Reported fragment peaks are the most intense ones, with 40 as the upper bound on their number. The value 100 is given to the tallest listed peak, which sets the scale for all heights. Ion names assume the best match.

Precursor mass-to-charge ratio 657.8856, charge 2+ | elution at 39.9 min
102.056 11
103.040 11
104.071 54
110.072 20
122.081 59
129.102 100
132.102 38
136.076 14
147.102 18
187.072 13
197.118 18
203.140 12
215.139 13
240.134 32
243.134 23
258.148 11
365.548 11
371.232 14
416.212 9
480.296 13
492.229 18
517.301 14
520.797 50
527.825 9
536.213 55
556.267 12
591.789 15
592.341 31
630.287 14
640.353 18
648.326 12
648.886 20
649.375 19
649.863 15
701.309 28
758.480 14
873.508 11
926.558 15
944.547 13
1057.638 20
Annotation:
* 520.80 = y9-NH3(2+)
* 132.10 = y1
* 240.13 = b2-H2O
* 592.34 = b10(2+)
* 243.13 = y2-H2O
* 648.89 = p-H2O(2+)
* 1057.64 = y9
* 649.38 = p-NH3(2+)
* 926.56 = b8
* 371.23 = b3
* 517.30 = y4
* 758.48 = y6
* 944.55 = y8
* 873.51 = y7
* 258.15 = b2
* 102.06 = Imm-E
* 527.83 = b9(2+)
Likeliest peptide: KEIADLKKQEL (prob. 99%)
Molecular formula: C58H103N15O19
Calculated mass: 1313.7555 Da
Precursor mass error: +0.9 ppm
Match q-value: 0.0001
From protein: HEAT repeat-containing protein 1 (HEATR1, Q9H583)

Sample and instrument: The biological source of the sample is Homo sapiens. The sample: strain: HMy2.C1R transfected with HLA-B*40:02; material: B lymphoblastoid cells; extract: HLA class I-bound peptides (W6/32 immunoaffinity, acid elution). The peptides under study were measured in the absence of a protease digestion step. Spectra from Q Exactive, fragmentation method HCD.